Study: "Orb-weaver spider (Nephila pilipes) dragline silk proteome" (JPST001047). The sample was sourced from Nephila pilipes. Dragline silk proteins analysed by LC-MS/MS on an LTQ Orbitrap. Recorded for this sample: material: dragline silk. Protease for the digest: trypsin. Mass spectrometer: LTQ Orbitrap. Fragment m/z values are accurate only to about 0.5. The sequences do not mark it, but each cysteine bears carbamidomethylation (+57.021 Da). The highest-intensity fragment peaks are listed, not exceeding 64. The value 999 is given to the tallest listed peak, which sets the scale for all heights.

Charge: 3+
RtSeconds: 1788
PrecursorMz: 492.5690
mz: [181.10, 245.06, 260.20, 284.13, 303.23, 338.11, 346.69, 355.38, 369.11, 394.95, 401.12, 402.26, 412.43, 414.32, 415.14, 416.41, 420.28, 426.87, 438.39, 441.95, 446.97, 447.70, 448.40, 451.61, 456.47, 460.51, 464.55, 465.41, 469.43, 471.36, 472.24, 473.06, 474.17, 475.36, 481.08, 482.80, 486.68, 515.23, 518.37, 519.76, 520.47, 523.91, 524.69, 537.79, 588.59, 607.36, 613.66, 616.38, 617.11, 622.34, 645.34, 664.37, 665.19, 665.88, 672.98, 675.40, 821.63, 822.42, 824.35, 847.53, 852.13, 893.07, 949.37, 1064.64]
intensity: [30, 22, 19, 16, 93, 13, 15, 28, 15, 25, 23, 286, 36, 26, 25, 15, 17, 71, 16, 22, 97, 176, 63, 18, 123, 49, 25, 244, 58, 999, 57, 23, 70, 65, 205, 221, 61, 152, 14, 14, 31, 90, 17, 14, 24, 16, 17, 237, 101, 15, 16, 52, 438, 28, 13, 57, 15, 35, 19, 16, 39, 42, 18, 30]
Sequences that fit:
  M[Oxidation]PGKPCNCLVQR, 95%
Formula: C59H102N20O18S3 | Theoretical neutral mass: 1474.6843 Da | Precursor mass error: +0.6 ppm | Share of listed intensity explained: 34% | Cleavages seen: 7 of 11 | Measured neutral mass: 1474.685 Da
Assigned peaks:
245.06 → b2
303.23 → y2
401.12 → b7(2+)
402.26 → y3
481.08 → b8(2+)
486.68 → p-H2O(3+)
515.23 → y4
523.91 → y8(2+)
616.38 → y10(2+)
665.19 → y11(2+)
675.40 → y5